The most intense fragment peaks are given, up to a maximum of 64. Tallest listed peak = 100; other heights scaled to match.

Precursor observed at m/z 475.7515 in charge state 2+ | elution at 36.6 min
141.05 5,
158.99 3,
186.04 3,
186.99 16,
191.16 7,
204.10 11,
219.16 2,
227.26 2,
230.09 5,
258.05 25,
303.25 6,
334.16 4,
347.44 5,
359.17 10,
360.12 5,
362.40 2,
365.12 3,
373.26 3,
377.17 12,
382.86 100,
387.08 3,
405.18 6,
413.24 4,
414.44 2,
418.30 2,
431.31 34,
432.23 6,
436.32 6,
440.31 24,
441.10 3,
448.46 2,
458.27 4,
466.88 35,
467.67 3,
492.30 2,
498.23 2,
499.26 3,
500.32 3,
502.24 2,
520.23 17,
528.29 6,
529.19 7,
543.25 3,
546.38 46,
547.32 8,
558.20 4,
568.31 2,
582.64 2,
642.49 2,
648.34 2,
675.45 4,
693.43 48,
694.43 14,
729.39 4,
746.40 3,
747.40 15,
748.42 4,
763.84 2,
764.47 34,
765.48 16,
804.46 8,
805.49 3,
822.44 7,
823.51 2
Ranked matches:
* ADAFDKVGK [0.99]
Formula: C42H67N11O14; Share of listed intensity explained: 81%; Backbone bonds with an ion: 8 of 8; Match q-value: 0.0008; Neutral mass: 949.488 Da; Specificity: one end was not made by the enzyme; Stretches of unproven order: none
Annotation:
mz,ion
186.99,b(2)
204.10,y(2)
230.09,a(3)
258.05,b(3)
303.25,y(3)
377.17,a(4)
382.86,y(7)^2+
405.18,b(4)
431.31,y(4)
432.23,y(4) isotope
440.31,y(8)^2+
466.88,parent-H2O^2+
502.24,b(5)-H2O
520.23,b(5)
528.29,y(5)-H2O
546.38,y(5)
547.32,y(5) isotope
648.34,b(6)
675.45,y(6)-H2O
693.43,y(6)
694.43,y(6) isotope
729.39,b(7)-H2O
746.40,y(7)-H2O
747.40,b(7)
748.42,b(7) isotope
764.47,y(7)
765.48,y(7) isotope
804.46,b(8)
805.49,b(8) isotope

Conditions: Sample from Cutibacterium granulosum DSM 20700. Proteins were proteolysed with trypsin. Instrument: Orbitrap Fusion Lumos; fragmentation: CID. MS2 resolution: low (0.5 m/z tolerance).